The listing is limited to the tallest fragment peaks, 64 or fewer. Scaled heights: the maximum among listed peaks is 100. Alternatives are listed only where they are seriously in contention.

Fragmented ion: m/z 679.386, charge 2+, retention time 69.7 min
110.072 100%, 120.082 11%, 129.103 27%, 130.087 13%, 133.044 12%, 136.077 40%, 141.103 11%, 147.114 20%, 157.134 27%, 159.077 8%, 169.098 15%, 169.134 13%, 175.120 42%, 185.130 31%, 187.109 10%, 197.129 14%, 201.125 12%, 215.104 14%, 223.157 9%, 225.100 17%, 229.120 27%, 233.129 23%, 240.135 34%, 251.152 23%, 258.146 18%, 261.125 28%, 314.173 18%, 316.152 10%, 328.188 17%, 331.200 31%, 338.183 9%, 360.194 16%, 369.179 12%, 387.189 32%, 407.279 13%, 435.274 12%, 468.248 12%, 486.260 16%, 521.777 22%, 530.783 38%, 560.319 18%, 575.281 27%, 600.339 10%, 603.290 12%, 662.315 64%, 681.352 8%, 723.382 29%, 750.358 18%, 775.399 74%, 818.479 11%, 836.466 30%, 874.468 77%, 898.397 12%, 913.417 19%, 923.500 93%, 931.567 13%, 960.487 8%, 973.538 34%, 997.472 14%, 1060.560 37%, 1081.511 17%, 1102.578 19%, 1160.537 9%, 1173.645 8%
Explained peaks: {"imm(H)": 110.072, "imm(Y)": 136.077, "a2": 157.134, "y1": 175.120, "b2": 185.130, "int(LHS)": 338.183, "a4": 407.279, "b4": 435.274, "y9-H2O²⁺": 521.777, "y9²⁺": 530.783, "y5": 560.319, "y6": 723.382, "y7": 836.466, "y8": 923.500, "y9": 1060.560, "y10": 1173.645}
Best match: ALLHSLYGQSLR, 0.99
Modified residues: none
Formula: C61H100N18O17
Explained intensity: 36%
Bonds covered: 7 of 11
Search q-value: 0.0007
Protein: Succinate dehydrogenase [ubiquinone] flavoprotein subunit, mitochondrial (SDH12, Q5A1E8)
Protein positions: 192-203
Measured neutral mass: 1356.757 Da
Order taken from the database: A1-L2, G8-L11

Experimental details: The sample was obtained from Candida albicans. Digestion enzyme: trypsin. Instrument used: LTQ Orbitrap Elite. Fragmentation used: HCD.